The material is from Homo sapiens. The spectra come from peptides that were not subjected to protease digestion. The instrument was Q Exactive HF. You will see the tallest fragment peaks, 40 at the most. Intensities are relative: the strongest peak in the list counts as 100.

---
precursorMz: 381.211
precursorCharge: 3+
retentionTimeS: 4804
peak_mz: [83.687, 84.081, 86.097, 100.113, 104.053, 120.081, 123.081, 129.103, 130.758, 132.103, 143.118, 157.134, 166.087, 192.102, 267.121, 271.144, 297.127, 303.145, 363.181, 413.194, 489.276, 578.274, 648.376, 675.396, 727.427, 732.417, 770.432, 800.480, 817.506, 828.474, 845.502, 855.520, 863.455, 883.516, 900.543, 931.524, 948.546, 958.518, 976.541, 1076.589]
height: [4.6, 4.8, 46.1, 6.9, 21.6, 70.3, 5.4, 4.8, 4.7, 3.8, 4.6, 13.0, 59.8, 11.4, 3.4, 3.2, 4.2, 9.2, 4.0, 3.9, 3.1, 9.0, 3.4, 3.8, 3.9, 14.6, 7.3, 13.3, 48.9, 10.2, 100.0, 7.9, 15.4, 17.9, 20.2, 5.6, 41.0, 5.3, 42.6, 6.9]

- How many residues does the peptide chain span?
  Peptide length = 9 residues.

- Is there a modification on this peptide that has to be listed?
  None.

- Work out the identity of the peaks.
  84.081 -> immonium K-NH3; 86.097 -> immonium L/I; 104.053 -> immonium M; 120.081 -> immonium F; 166.087 -> y1; 297.127 -> y2; 675.396 -> b5; 732.417 -> b6; 817.506 -> a7; 828.474 -> b7-NH3; 845.502 -> b7; 948.546 -> a8; 976.541 -> b8

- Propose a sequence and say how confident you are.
  - KRKDFGIMF, 99%